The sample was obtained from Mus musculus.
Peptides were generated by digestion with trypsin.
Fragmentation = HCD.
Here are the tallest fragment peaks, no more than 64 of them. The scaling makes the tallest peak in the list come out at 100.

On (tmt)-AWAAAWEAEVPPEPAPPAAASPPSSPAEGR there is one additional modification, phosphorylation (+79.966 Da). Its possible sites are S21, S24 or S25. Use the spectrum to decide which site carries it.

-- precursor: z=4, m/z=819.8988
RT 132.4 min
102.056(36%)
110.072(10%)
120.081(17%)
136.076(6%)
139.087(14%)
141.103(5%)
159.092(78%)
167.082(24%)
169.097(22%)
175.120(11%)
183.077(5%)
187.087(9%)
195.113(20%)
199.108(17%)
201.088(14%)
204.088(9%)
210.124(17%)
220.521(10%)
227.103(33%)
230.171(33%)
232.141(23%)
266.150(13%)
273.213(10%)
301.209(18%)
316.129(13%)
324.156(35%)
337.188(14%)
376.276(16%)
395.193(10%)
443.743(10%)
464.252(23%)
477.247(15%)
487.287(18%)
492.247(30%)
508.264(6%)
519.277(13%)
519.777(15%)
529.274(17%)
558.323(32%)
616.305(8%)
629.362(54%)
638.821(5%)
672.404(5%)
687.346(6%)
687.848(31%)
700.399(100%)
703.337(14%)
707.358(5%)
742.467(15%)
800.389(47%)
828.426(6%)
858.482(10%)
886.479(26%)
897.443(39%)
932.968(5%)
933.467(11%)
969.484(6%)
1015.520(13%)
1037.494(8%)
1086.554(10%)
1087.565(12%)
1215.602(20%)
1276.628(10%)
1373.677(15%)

The modification lies on S21, hence (tmt)-AWAAAWEAEVPPEPAPPAAAS(ph)PPSSPAEGR. S21, not S24, is consistent with y(7) at 703.337, y(8) at 800.389 and y(9) at 897.443. A modification at S21 accounts for y(7) at 703.337, y(8) at 800.389 and y(9) at 897.443, whereas one at S25 does not.

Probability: 0.99
Explained peaks: imm(E) at 102.06 | internal-PA-28 at 141.10 | imm(W) at 159.09 | internal-PA at 169.10 | y(1) at 175.12 | internal-EA-18 at 183.08 | internal-PP at 195.11 | internal-PE-28 at 199.11 | internal-EA at 201.09 | internal-PE at 227.10 | intact tag at 230.17 | y(2) at 232.14 | internal-PAP at 266.15 | a(1) at 273.21 | b(1) at 301.21 | internal-WE at 316.13 | internal-PPE at 324.16 | internal-APPA at 337.19 | internal-PEPA at 395.19 | b(2) at 487.29 | internal-PPEPA at 492.25 | y(5) at 529.27 | b(3) at 558.32 | y(6) at 616.31 | b(4) at 629.36 | y(14)-98^2+ at 638.82 | a(5) at 672.40 | y(15)-98^2+ at 687.35 | b(5) at 700.40 | y(7) at 703.34 | y(8) at 800.39 | a(6) at 858.48 | b(6) at 886.48 | y(9) at 897.44 | y(20)-98^2+ at 932.97 | y(20)-98^2+ M+1 at 933.47 | b(7) at 1015.52 | y(11)-98 at 1037.49 | b(8) at 1086.55 | b(8) M+1 at 1087.57 | b(9) at 1215.60 | y(14)-98 at 1276.63 | y(15)-98 at 1373.68